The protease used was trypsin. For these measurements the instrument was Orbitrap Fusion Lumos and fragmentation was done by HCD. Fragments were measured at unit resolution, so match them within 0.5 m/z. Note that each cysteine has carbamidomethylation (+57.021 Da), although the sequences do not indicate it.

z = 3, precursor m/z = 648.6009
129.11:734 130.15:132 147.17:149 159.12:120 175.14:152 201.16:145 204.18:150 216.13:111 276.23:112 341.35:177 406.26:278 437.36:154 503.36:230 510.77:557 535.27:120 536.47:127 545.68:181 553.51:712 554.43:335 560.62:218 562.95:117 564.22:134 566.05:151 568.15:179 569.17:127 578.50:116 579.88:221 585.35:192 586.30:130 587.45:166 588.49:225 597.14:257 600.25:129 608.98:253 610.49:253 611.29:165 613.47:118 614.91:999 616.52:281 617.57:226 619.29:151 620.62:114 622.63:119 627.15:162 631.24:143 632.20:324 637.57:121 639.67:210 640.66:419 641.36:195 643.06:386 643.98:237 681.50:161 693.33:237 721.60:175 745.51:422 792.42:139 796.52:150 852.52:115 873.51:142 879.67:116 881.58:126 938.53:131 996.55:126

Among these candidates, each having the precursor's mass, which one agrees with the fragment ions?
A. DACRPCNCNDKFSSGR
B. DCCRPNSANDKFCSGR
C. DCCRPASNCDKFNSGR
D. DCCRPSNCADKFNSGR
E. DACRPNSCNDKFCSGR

Option A, DACRPCNCNDKFSSGR.

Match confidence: near certain
Peaks accounted for:
a2	159.12
y1	175.14
y4	406.26
b4	503.36
y5	553.51
y5 M+1	554.43
b5	600.25
b10++	632.20
parent-H2O+++	643.06
y6	681.50
y12++	721.60
y7	796.52
y14++	879.67